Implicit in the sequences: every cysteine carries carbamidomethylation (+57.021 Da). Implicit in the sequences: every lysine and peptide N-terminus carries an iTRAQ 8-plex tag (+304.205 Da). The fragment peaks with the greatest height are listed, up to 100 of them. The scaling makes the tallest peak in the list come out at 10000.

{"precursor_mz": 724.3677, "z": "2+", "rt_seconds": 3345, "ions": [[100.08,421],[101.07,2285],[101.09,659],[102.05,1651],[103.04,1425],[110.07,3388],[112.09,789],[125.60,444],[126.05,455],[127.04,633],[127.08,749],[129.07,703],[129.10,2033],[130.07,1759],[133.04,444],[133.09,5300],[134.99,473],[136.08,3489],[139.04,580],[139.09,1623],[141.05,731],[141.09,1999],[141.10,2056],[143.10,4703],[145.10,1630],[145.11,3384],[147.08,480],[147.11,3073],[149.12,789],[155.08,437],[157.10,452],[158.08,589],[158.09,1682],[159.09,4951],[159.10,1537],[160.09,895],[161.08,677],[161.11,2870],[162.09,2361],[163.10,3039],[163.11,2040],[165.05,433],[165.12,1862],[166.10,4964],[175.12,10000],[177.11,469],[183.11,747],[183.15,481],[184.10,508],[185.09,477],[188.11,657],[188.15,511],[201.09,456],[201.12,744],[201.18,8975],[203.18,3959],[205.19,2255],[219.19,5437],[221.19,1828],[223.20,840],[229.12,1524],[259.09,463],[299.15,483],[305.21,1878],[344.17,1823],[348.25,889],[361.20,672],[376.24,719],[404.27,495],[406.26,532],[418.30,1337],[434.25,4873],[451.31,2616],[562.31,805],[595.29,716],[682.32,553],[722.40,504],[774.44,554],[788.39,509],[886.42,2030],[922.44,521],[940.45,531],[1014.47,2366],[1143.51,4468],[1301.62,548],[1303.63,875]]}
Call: EQGFSSFWR
Est. probability: 99%
Modifications: only the fixed ones
Formula: C60[13C]7H94N17[15N]O18
Monoisotopic mass: 1446.7199 Da
Error: +0.7 ppm
Share of listed intensity explained: 26%
Observed mass: 1446.721 Da
Assigned peaks: {"immonium Q": 101.07, "immonium E": 102.05, "immonium R-17": 112.09, "y1-17": 158.09, "immonium W": 159.09, "y1": 175.12, "whole tag": 305.21, "y2-17": 344.17, "y2": 361.20, "a1": 406.26, "b1": 434.25, "b2": 562.31, "y4": 595.29, "y5": 682.32, "y7": 886.42, "b6-18": 922.44, "b6": 940.45, "y8": 1014.47}

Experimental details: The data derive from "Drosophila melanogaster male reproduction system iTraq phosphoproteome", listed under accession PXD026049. Organism: Drosophila melanogaster. The study asks how Wolbachia (wMel) infection changes the phosphoproteome of the male reproductive system of Drosophila melanogaster, in relation to spermatogenesis. Male reproductive systems from Wolbachia-infected flies and uninfected (Wolbachia-free) flies were compared in three biological replicates each using iTRAQ labelling and phosphopeptide enrichment. Sample conditions: material: male reproductive system (testis, accessory gland, ejaculatory duct, ejaculatory bulb); extract: TiO2 phosphopeptide enrichment; mixed conditions: Wolbachia wMel-infected and uninfected males, 3 replicates each. Digested with trypsin. Fragment spectra were generated by HCD and measured on Q Exactive HF.